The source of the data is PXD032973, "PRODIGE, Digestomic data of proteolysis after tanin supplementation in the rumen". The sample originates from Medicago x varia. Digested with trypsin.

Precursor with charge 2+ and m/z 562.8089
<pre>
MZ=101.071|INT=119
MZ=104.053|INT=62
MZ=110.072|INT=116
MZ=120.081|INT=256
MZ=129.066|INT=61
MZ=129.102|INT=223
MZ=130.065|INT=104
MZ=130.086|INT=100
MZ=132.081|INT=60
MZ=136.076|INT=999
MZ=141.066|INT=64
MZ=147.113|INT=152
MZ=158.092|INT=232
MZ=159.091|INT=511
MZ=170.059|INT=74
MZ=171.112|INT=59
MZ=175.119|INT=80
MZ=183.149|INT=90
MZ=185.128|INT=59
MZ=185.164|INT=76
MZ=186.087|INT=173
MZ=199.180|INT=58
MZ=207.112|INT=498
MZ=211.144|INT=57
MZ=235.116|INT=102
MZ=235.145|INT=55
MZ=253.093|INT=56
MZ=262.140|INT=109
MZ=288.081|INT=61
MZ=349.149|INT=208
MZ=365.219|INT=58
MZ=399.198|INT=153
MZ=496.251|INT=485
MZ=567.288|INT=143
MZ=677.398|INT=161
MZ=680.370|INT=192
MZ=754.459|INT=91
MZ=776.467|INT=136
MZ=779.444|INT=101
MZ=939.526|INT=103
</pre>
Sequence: NAYVALQAFK (near certain, 99%)
Modified residues: none
Chemical formula: C53H81N13O14
Neutral mass: 1123.603 Da
Order not fixed by the main ion series: N1-A2, A5-Q7, A8-F9
Peak labels:
<pre>
MZ=101.071|INT=119 (imm Q)
MZ=104.053|INT=62 (?)
MZ=110.072|INT=116 (?)
MZ=120.081|INT=256 (imm F)
MZ=129.066|INT=61 (?)
MZ=129.102|INT=223 (y1-H2O)
MZ=130.065|INT=104 (?)
MZ=130.086|INT=100 (y1-NH3)
MZ=132.081|INT=60 (?)
MZ=136.076|INT=999 (imm Y)
MZ=141.066|INT=64 (?)
MZ=147.113|INT=152 (y1)
MZ=158.092|INT=232 (a2)
MZ=159.091|INT=511 (?)
MZ=170.059|INT=74 (?)
MZ=171.112|INT=59 (?)
MZ=175.119|INT=80 (?)
MZ=183.149|INT=90 (?)
MZ=185.128|INT=59 (?)
MZ=185.164|INT=76 (?)
MZ=186.087|INT=173 (b2)
MZ=199.180|INT=58 (?)
MZ=207.112|INT=498 (?)
MZ=211.144|INT=57 (?)
MZ=235.116|INT=102 (?)
MZ=235.145|INT=55 (?)
MZ=253.093|INT=56 (?)
MZ=262.140|INT=109 (?)
MZ=288.081|INT=61 (?)
MZ=349.149|INT=208 (b3)
MZ=365.219|INT=58 (y3)
MZ=399.198|INT=153 (?)
MZ=496.251|INT=485 (?)
MZ=567.288|INT=143 (?)
MZ=677.398|INT=161 (y6)
MZ=680.370|INT=192 (?)
MZ=754.459|INT=91 (?)
MZ=776.467|INT=136 (y7)
MZ=779.444|INT=101 (?)
MZ=939.526|INT=103 (y8)
</pre>